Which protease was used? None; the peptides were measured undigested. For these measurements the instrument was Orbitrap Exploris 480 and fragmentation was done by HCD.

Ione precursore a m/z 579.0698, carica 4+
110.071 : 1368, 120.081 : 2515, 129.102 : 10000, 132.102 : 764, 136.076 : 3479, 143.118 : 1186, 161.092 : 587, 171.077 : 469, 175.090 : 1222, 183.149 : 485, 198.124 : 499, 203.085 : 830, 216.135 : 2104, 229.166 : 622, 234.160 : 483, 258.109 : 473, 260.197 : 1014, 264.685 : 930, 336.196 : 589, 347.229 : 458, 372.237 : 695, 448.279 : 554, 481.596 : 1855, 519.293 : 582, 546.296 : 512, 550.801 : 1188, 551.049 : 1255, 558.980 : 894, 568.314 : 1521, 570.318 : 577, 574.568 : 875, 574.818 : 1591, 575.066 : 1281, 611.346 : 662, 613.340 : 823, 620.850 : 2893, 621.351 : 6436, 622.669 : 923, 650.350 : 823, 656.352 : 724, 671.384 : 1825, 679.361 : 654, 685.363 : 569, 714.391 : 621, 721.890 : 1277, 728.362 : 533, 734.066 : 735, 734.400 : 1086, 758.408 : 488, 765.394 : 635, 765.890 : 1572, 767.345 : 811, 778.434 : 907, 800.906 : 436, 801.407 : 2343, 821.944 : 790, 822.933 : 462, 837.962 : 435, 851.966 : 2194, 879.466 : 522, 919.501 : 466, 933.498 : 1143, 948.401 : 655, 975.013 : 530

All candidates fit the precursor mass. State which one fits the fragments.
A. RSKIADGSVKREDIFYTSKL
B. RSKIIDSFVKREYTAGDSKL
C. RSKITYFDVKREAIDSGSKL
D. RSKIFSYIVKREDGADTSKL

RSKIADGSVKREDIFYTSKL, candidate A.

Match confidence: 99%
Peak identities:
* 120.081 = F immonium
* 132.102 = y1
* 136.076 = Y immonium
* 234.160 = b4-H2O++
* 260.197 = y2
* 336.196 = b6++
* 347.229 = y3
* 372.237 = b3
* 448.279 = y4
* 481.596 = b13+++
* 519.293 = b14+++
* 568.314 = b15+++
* 574.568 = precursor-H2O++++
* 574.818 = precursor-NH3++++
* 575.066 = precursor-NH3++++ 13C
* 611.346 = y5
* 622.669 = b16+++
* 656.352 = b17+++
* 671.384 = b6
* 685.363 = b18+++
* 721.890 = b13++
* 758.408 = y6
* 778.434 = b14++
* 821.944 = y14++
* 851.966 = b15++
* 879.466 = y15++
* 933.498 = b16++
* 975.013 = b17-H2O++